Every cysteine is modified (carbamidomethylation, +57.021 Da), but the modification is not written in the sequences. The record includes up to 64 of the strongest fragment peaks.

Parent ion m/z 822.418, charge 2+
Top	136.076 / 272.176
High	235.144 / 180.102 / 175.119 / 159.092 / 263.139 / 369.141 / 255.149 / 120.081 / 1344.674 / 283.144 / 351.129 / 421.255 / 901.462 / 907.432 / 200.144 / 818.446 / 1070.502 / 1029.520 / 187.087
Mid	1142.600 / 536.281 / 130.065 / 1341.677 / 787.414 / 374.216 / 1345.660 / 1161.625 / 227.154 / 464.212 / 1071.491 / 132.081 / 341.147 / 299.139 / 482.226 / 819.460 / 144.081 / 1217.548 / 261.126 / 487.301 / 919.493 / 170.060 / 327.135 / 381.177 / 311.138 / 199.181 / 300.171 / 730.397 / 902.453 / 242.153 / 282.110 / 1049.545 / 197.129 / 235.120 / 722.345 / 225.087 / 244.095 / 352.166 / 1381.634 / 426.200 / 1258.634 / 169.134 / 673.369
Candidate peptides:
1) WISDLQNGGWLAQR [99%]
Monoisotopic mass: 1642.8216 Da
Share of listed intensity explained: 27%
Cleavages seen: 11 of 13
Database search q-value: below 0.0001
From protein: DNA polymerase I (polA, B4EZ66)
Position in protein: 287-300
Protein's organism: Proteus mirabilis
Observed mass: 1642.821 Da
Peak labels: 159.09 imm. W, 175.12 y_1, 272.18 a_2, 300.17 b_2, 374.22 y_3, 487.30 y_4, 673.37 y_5, 730.40 y_6, 787.41 y_7, 901.46 y_8, 1029.52 y_9, 1142.60 y_10, 1341.68 b_12, 1344.67 y_12
Apparently also in the isolation window: VYYFYGQADDVFR/2 at m/z 821.88, with 263.14 b_2, 421.26 y_3, 426.20 b_3, 536.28 y_4, 722.35 y_6, 907.43 y_8

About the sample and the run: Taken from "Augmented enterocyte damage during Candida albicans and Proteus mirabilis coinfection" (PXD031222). The study covers Candida albicans and Proteus mirabilis HI4320. Sample details: strain: HI4320; medium: KBM cell culture medium; treatment: none (unconditioned medium); time: 5 h. Enzyme: trypsin. Tandem mass spectra were obtained on Q Exactive HF.